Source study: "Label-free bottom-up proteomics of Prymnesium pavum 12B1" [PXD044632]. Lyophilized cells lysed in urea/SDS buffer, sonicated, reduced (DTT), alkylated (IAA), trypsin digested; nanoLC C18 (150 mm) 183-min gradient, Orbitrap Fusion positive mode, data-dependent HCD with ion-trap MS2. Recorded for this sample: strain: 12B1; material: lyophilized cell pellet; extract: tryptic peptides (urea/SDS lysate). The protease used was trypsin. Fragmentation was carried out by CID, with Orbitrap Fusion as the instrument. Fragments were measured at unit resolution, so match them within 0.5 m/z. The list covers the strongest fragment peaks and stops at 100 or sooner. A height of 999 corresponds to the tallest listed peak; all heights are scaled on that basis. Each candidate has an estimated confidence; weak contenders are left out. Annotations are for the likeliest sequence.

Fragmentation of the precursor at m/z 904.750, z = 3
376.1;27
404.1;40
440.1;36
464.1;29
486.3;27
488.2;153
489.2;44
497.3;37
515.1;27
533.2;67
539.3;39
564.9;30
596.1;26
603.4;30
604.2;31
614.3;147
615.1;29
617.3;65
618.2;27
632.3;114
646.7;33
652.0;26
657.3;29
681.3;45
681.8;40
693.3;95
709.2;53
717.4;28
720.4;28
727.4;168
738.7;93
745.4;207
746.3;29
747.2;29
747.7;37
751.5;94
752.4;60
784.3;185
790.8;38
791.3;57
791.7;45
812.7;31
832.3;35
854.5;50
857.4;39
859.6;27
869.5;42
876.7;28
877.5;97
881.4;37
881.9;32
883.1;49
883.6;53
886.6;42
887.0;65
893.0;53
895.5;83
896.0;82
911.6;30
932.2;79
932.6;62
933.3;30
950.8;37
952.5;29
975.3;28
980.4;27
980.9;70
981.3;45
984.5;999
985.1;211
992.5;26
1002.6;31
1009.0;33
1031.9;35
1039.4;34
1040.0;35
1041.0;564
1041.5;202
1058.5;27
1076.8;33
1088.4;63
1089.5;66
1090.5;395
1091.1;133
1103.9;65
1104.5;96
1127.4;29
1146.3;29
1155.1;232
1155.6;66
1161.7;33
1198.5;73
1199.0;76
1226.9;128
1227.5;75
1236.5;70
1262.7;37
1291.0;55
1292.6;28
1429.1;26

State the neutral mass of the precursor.
The expression (m/z − 1.00728) × 3 evaluates to 2711.228 Da.

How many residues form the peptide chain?
25 residues long.

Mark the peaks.
693.3	y5
984.5	y17++
1041.0	y18++ +L
1090.5	y19++ +V
1155.1	y20++ +E
404.1	b5
533.2	b6 +E
632.3	b7 +V
745.4	b8 +L
614.3	b7-H2O
727.4	b8-H2O or y19+++
1226.9	b23++ or y22++
746.3	b8 isotope

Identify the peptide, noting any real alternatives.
{"MGAGSEVLPDETVISDVM[Oxidation]GDRFENK": 0.99}

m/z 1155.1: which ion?
The peak at m/z 1155.1 is the ion y20++, which here means the last 20 residues (EVLPDETVISDVMGDRFENK), charge 2+.

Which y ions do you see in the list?
y5, y17, y18, y19 and y20.